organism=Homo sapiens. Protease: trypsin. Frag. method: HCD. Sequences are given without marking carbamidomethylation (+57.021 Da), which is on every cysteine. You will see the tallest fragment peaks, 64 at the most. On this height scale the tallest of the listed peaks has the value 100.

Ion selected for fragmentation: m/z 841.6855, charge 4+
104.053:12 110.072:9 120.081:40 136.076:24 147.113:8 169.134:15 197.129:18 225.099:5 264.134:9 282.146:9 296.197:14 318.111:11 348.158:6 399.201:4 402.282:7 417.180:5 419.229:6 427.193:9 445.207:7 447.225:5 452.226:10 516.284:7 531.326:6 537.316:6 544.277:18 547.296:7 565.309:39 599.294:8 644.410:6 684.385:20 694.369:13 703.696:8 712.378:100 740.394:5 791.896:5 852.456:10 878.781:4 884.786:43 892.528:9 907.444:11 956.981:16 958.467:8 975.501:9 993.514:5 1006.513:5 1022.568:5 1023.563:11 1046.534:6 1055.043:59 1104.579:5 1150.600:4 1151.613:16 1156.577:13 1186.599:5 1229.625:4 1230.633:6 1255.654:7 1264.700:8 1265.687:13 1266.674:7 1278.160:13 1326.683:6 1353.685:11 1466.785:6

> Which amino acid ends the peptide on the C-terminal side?
K (lysine).

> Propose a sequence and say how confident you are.
HSGGLLFPPSYVPVVMSELSDQMTFIERVK
Assignment confidence: very high
Alternatives: none

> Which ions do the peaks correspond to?
y1 (147.113), y3 (402.282), y4 (531.326), y5 (644.410), y7 (892.528), y8 (1023.563), y11 (1353.685), y15++ (907.444), y16++ (956.981), y17++ (1006.513), y18++ (1055.043), y18+++ (703.696), y19++ (1104.579), y21++ (1229.625), y22++ (1278.160), y23++ (1326.683), y23+++ (884.786), b2 (225.099), b5 (452.226), b6 (565.309), b7 (712.378), b10 (993.514), b11 (1156.577), b12 (1255.654), y18-NH3++ (1046.534), b6-H2O (547.296), b7-H2O (694.369), b10-H2O (975.501), a6 (537.316), a7 (684.385), internal VP-CO (169.134), internal VP (197.129), internal PPS-H2O (264.134), internal PPS (282.146), internal VPV (296.197), internal PSY (348.158), internal PPSY (445.207), internal PSYV (447.225), internal PPSYV (544.277), M immonium (104.053), H immonium (110.072), F immonium (120.081), Y immonium (136.076)

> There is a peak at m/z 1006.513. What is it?
It is y17++ at m/z 1006.513: the last 17 residues (VVMSELSDQMTFIERVK), charge 2+.

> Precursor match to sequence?
m/z (calc) = 841.6834; error = +2.6 ppm.

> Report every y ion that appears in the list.
y1, y3, y4, y5, y7, y8, y11, y15, y16, y17, y18, y19, y21, y22 and y23.

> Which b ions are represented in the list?
b2, b5, b6, b7, b10, b11 and b12.